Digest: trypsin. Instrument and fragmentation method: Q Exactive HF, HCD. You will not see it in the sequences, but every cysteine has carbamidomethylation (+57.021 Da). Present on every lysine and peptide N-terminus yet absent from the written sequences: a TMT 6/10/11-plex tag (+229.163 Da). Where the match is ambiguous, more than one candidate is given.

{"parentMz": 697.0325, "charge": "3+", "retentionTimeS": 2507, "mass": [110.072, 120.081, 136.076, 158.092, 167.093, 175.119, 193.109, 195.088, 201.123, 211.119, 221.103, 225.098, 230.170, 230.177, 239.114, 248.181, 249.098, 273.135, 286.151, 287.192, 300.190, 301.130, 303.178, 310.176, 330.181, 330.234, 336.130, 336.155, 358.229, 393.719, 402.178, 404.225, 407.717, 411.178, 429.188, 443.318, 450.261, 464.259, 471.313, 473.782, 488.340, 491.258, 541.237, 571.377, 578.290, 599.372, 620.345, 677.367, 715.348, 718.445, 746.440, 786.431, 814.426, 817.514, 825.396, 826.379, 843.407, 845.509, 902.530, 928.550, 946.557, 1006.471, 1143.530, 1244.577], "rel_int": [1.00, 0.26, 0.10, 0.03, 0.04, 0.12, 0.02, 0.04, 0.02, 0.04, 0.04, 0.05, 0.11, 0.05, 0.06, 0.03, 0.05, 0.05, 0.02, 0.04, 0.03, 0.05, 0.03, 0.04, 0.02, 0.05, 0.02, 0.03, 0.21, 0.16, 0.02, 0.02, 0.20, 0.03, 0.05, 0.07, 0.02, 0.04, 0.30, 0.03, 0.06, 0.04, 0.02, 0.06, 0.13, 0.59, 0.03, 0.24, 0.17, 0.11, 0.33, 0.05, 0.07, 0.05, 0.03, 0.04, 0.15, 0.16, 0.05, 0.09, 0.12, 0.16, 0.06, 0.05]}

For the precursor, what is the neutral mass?
First m/z − 1.00728, then × 3: 2088.076 Da.

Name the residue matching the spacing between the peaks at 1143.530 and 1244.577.
The step is 101.047; threonine (T) has residue mass 101.048 and matches it.

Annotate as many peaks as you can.
175.119: y1 +R, 303.178: y2 +Q, 404.225: y3 +T, 491.258: y4 +S, 578.290: y5 +S, 715.348: y6 +H, 843.407: y7 +Q, 1006.471: y8 +Y, 1143.530: y9 +H, 1244.577: y10 +T, 287.192: b1 +G, 358.229: b2 +A, 471.313: b3 +I, 599.372: b4 +Q, 746.440: b5 +F, 845.509: b6 +V, 946.557: b7 +T, 158.092: y1-NH3, 286.151: y2-NH3, 825.396: y7-H2O, 826.379: y7-NH3, 928.550: b7-H2O, 330.234: a2, 443.318: a3, 571.377: a4, 718.445: a5, 817.514: a6, 201.123: internal VT, 211.119: internal TH-CO, 221.103: internal TH-H2O, 225.098: internal HS, 239.114: internal TH, 273.135: internal HY-CO, 301.130: internal HY, 402.178: internal THY, 429.188: internal HYQ, 110.072: imm. H, 120.081: imm. F, 136.076: imm. Y, 230.170: intact tag

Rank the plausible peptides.
- GAIQFVTHYQHSSTQR (prob. 99%)